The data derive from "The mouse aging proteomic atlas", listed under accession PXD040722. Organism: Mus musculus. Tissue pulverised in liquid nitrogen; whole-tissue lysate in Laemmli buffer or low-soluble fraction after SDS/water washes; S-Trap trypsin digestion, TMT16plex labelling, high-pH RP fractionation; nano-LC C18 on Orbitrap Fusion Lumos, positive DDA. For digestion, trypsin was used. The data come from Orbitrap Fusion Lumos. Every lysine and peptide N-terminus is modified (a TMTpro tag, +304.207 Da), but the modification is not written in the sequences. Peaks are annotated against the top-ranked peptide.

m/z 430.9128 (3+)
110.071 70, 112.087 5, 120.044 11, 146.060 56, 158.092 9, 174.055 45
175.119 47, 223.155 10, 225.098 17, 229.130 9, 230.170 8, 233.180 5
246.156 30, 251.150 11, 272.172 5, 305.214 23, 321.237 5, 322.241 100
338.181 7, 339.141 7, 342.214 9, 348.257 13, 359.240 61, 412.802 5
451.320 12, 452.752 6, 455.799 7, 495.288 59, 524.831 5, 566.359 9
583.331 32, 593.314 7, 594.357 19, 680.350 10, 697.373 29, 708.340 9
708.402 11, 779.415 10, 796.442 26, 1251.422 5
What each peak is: 110.071 imm H, 112.087 imm R-NH3, 158.092 y1-NH3, 175.119 y1, 223.155 internal HL-CO, 225.098 internal SH, 229.130 y2-NH3, 246.156 y2, 251.150 internal HL, 305.214 whole tag, 338.181 internal SHL, 339.141 internal NSH, 342.214 y3-NH3, 359.240 y3, 495.288 b1, 566.359 a2, 583.331 y5, 594.357 b2, 680.350 y6-NH3, 697.373 y6, 708.402 b3, 779.415 y7-NH3, 796.442 y7
Best candidate: W[Trp->Kynurenin]VNSHLAR (very likely)
Modified residues: oxidation to kynurenine on W1 | Matched intensity: 63% | Cleavages seen: 6 of 7 | Measured neutral mass: 1289.717 Da | Order not shown by the fragments: S4-H5